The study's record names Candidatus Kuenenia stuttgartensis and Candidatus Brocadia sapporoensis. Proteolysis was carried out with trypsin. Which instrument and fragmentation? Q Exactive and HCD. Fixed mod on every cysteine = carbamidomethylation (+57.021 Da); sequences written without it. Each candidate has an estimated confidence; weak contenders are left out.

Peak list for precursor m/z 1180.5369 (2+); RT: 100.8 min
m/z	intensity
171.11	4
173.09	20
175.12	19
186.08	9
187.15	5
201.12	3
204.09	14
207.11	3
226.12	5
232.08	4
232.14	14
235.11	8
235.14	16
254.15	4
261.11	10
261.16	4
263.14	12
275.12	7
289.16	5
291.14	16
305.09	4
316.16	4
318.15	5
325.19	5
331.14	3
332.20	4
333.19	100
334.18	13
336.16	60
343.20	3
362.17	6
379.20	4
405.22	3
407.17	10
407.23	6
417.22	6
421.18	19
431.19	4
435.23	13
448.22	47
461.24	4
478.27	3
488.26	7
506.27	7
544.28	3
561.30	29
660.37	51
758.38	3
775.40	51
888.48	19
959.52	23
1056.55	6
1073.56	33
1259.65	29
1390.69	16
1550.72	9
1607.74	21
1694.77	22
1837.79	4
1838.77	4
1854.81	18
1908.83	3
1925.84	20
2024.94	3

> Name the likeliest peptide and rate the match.
TAYVACSGCMWNAIDVIDTGR
How sure: near certain, 99%

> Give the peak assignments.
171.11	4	VA internal
173.09	20	b2
175.12	19	y1
186.08	9	?
187.15	5	?
201.12	3	?
204.09	14	?
207.11	3	AY-CO internal
226.12	5	?
232.08	4	AC internal
232.14	14	y2
235.11	8	AY internal
235.14	16	YV-CO internal
254.15	4	?
261.11	10	?
261.16	4	?
263.14	12	YV internal
275.12	7	?
289.16	5	?
291.14	16	?
305.09	4	CSG internal
316.16	4	y3-NH3
318.15	5	b3-H2O
325.19	5	?
331.14	3	VAC internal
332.20	4	?
333.19	100	y3
334.18	13	?
336.16	60	b3
343.20	3	?
362.17	6	?
379.20	4	?
405.22	3	?
407.17	10	?
407.23	6	a4
417.22	6	b4-H2O
421.18	19	?
431.19	4	y4-NH3
435.23	13	b4
448.22	47	y4
461.24	4	?
478.27	3	a5
488.26	7	b5-H2O
506.27	7	b5
544.28	3	y5-NH3
561.30	29	y5
660.37	51	y6
758.38	3	y7-NH3
775.40	51	y7
888.48	19	y8
959.52	23	y9
1056.55	6	y10-NH3
1073.56	33	y10
1259.65	29	y11
1390.69	16	y12
1550.72	9	y13
1607.74	21	y14
1694.77	22	y15
1837.79	4	y16-NH3
1838.77	4	?
1854.81	18	y16
1908.83	3	?
1925.84	20	y17
2024.94	3	?

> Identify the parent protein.
Hydrazine synthase subunit beta (kuste2859, Q1Q0T4, Kuenenia stuttgartiensis), residues 144 to 164 (other genes whose proteins hold it: 2).

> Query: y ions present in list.
y1, y2, y3, y4, y5, y6, y7, y8, y9, y10, y11, y12, y13, y14, y15, y16 and y17.

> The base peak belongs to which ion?
m/z: 333.19 | Ion: y3 | Description: the last 3 residues (TGR), charge 1+